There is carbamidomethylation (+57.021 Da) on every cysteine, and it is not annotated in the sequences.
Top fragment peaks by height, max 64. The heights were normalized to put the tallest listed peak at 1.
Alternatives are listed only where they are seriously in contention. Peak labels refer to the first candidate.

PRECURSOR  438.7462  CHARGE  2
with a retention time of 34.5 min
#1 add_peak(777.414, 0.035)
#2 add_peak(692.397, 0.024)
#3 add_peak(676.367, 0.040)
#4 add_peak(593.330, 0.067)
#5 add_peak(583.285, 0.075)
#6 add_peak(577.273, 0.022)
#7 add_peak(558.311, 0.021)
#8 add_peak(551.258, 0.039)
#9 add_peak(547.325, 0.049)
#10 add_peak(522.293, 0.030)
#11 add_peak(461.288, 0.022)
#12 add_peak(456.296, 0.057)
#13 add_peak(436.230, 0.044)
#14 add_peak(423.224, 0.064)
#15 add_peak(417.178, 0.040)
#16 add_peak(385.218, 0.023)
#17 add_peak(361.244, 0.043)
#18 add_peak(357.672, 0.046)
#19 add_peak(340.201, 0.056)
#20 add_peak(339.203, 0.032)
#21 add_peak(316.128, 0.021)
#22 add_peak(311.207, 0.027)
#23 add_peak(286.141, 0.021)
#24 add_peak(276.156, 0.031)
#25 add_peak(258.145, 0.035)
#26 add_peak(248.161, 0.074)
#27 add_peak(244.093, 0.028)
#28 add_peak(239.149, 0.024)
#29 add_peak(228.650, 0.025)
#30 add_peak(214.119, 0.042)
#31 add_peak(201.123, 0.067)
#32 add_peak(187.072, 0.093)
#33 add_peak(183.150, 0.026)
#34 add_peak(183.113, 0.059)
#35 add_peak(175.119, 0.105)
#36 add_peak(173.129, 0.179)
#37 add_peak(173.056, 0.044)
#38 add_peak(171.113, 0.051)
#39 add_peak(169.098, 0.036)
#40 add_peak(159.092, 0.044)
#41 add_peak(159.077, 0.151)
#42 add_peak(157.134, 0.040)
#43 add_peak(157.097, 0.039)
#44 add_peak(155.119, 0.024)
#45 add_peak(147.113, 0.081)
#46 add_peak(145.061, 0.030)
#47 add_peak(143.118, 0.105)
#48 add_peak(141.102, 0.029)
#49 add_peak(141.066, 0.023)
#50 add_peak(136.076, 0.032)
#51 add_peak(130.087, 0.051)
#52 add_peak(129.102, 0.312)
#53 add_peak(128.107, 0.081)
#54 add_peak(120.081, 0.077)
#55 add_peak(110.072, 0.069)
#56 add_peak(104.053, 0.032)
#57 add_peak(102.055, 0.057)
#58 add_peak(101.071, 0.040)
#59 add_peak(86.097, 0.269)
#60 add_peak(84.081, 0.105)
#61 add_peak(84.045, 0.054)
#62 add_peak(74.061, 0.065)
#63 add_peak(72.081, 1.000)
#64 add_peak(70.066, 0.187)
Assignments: 147.11 [y1 +K], 248.16 [y2 +T], 361.24 [y3 +L], 547.33 [y4 +W], 676.37 [y5 +E], 777.41 [y6 +T], 201.12 [b2 +VT], 129.10 [y1-H2O], 130.09 [y1-NH3], 183.11 [b2-H2O], 173.13 [a2], 316.13 [internal EW], 417.18 [internal TEW], 72.08 [imm. V], 74.06 [imm. T], 84.05 [imm. E-H2O], 84.08 [imm. K-NH3], 86.10 [imm. L/I], 102.06 [imm. E], 159.09 [imm. W]
ID: VTEWLTK [99%]
PTMs: none
Elemental formula: C41H65N9O12
Backbone bonds with an ion: 6 of 6
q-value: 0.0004
Neutral mass: 875.478 Da

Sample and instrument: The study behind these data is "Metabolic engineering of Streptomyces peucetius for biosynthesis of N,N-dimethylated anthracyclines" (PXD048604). Source organism: Streptomyces peucetius subsp. caesius. Peptides were produced with trypsin as the protease. MS2 spectra: HCD, acquired on Q Exactive HF.